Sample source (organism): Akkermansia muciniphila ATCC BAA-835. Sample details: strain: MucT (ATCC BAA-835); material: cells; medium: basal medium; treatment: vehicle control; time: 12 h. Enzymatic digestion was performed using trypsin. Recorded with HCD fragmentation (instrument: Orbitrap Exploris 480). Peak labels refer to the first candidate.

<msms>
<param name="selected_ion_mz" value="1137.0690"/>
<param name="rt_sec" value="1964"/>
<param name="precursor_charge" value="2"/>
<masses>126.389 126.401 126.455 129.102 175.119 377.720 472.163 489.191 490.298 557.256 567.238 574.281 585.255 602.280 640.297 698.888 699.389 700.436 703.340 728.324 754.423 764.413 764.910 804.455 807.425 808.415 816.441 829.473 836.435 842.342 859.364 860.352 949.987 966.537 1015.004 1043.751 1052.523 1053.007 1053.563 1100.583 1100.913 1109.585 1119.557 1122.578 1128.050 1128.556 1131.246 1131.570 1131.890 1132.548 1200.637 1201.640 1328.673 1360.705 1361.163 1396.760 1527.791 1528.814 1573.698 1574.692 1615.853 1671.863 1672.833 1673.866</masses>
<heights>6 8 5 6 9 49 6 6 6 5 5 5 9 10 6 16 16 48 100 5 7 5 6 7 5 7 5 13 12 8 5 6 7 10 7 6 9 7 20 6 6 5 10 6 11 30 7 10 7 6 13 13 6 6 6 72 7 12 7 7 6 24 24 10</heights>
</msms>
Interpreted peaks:
- y1 +R, 175.119
- y4 +TIT, 490.298
- y6 +PL, 700.436
- y7 +E, 829.473
- y8 +H, 966.537
- y9 +S, 1053.563
- y10 +F, 1200.637
- y12 +PV, 1396.760
- y12^2, 698.888
- y13 +M, 1527.791
- y13^2, 764.413
- y15 +GS, 1671.863
- y15^2, 836.435
- y17^2 +NI, 949.987
- b5, 489.191
- b6 +I, 602.280
- b15, 1573.698
- b5-NH3, 472.163
- b6-NH3, 585.255
- b8-H2O, 728.324
- b9-H2O, 859.364
- b9-NH3, 860.352
- a6, 574.281
- prec-H2O^2, 1128.050
- prec-NH3^2, 1128.556
- y12^2 13C, 699.389
- y13^2 13C, 764.910
- y10 13C, 1201.640
- b15 13C, 1574.692
Proposed peptide: GSTENIGSMPVFSHEPLTITR
Reliability: 0.99
Mods: none; Formula: C98H157N27O33S; Calculated mass: 2272.1158 Da; Matched intensity: 51%; Bonds covered: 12 of 20; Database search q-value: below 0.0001; Protein's organism: Akkermansia muciniphila; Neutral mass: 2272.123 Da; Stretches of unproven order: G1-E4, G7-S8, P10-V11, P16-L17, T18-T20